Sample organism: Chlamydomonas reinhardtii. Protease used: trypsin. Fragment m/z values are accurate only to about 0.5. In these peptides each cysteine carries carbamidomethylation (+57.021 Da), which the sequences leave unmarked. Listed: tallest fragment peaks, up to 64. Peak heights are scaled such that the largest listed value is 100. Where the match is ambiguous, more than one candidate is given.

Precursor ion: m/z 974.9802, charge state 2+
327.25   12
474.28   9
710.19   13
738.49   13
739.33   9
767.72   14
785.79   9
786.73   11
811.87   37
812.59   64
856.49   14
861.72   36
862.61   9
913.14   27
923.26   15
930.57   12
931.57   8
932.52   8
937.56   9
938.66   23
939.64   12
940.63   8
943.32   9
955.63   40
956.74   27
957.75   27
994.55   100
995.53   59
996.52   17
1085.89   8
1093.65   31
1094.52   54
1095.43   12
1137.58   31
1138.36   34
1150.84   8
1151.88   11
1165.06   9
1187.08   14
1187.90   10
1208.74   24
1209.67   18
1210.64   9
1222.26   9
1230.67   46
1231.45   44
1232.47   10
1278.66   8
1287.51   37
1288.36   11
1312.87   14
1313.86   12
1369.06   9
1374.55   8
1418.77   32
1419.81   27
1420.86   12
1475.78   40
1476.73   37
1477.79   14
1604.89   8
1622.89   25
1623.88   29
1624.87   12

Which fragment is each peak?
327.25 = b3, 474.28 = b4, 710.19 = y13++, 738.49 = y14++, 811.87 = y15++, 856.49 = b8, 861.72 = y16++, 937.56 = b9-H2O, 938.66 = b9-NH3, 939.64 = b9-NH3 isotope, 955.63 = b9, 956.74 = b9 isotope, 994.55 = y9, 995.53 = y9 isotope, 1093.65 = y10, 1208.74 = y11, 1209.67 = y11 isotope, 1418.77 = y13, 1419.81 = y13 isotope, 1475.78 = y14, 1476.73 = y14 isotope, 1622.89 = y15, 1623.88 = y15 isotope

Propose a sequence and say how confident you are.
#1 NLVFGPIDVPCTGSM(+15.99)PTK, high, 99%

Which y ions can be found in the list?
y9, y10, y11, y13, y14, y15 and y16.

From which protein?
Peptidase M11 gametolysin domain-containing protein (CHLRE_03g144564v5, A8J363), residues 303 to 320.

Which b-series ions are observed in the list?
b3, b4, b8 and b9.

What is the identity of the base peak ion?
The ion y9 gives the peak at m/z 994.55; it corresponds to the last 9 residues (PCTGSMPTK), charge 1+.